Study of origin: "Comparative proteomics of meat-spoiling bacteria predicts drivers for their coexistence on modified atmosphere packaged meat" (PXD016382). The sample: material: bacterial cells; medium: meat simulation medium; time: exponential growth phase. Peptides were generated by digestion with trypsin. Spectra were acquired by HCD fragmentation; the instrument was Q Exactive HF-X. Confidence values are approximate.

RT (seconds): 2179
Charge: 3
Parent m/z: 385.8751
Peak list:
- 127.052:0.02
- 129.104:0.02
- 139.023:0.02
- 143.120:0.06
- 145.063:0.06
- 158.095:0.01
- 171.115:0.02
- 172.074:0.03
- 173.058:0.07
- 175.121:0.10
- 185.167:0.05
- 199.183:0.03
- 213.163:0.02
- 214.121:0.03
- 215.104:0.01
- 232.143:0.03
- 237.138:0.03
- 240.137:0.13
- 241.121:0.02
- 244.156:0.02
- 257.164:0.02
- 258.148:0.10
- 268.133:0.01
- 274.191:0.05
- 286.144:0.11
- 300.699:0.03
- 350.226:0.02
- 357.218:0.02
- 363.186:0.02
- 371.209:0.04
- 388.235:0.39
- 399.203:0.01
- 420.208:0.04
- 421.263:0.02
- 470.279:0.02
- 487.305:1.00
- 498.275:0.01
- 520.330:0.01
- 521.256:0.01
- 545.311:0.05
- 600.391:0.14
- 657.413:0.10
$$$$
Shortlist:
  VHLAVDTGMGR (0.90)
Modified residues: none
Formula: C48H82N16O15S
Calculated mass: 1154.5866 Da
Precursor mass error: +14.6 ppm
Share of listed intensity explained: 10%
Backbone bonds with an ion: 9 of 10
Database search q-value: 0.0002
Protein: Alanine racemase (CKN69_09010, A0A7Z8CZR9)
Residues: 128-138
Species: Carnobacterium divergens
Order not fixed by the main ion series: V1-H2
Peak assignments: y1-NH3 158.10; y1 175.12; y2 232.14; b2 237.14; b3 350.23; y3 363.19; y4 420.21; b4 421.26; b5 520.33; y5 521.26